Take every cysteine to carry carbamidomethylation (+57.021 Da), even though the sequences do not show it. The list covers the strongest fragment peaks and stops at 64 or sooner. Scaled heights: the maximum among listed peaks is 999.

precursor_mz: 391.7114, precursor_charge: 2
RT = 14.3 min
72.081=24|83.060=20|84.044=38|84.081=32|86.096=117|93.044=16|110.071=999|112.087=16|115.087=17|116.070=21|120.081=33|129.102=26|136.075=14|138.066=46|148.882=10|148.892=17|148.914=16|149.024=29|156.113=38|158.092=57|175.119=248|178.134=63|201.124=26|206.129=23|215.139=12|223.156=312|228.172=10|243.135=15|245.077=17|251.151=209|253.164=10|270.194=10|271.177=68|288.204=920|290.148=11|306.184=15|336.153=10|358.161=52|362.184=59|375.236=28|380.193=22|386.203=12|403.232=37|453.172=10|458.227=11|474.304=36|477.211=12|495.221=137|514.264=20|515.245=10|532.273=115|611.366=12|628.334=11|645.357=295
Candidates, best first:
1) (-17.03)-QGSAPALR (confidence 85%)
Precursor mass error: -0.0 ppm | Intensity explained: 37% | Backbone bonds with an ion: 2 of 7 | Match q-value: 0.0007 | Source protein: Myb family DNA-binding domain-containing protein (TGME49_203950, S8F903) | Residues: 2259-2266 | Organism: Toxoplasma gondii | Precursor neutral mass: 781.408 Da | Stretches of unproven order: Q1-A6
Explained peaks:
72.081=24 = unassigned|83.060=20 = unassigned|84.044=38 = a1|84.081=32 = unassigned|86.096=117 = imm(L/I)|93.044=16 = unassigned|110.071=999 = unassigned|112.087=16 = imm(R-NH3)|115.087=17 = unassigned|116.070=21 = unassigned|120.081=33 = unassigned|129.102=26 = unassigned|136.075=14 = unassigned|138.066=46 = unassigned|148.882=10 = unassigned|148.892=17 = unassigned|148.914=16 = unassigned|149.024=29 = unassigned|156.113=38 = unassigned|158.092=57 = y1-NH3|175.119=248 = y1|178.134=63 = unassigned|201.124=26 = unassigned|206.129=23 = unassigned|215.139=12 = unassigned|223.156=312 = unassigned|228.172=10 = unassigned|243.135=15 = unassigned|245.077=17 = unassigned|251.151=209 = unassigned|253.164=10 = unassigned|270.194=10 = y2-H2O|271.177=68 = y2-NH3|288.204=920 = y2|290.148=11 = unassigned|306.184=15 = unassigned|336.153=10 = unassigned|358.161=52 = unassigned|362.184=59 = unassigned|375.236=28 = unassigned|380.193=22 = unassigned|386.203=12 = unassigned|403.232=37 = unassigned|453.172=10 = unassigned|458.227=11 = unassigned|474.304=36 = unassigned|477.211=12 = b6-H2O|495.221=137 = b6|514.264=20 = unassigned|515.245=10 = unassigned|532.273=115 = unassigned|611.366=12 = unassigned|628.334=11 = unassigned|645.357=295 = unassigned

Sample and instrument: Origin (species): Toxoplasma gondii ME49. Conditions of this sample: strain: ME49; extract: in-gel tryptic digest. Protease used: trypsin. These spectra were measured on Orbitrap Eclipse.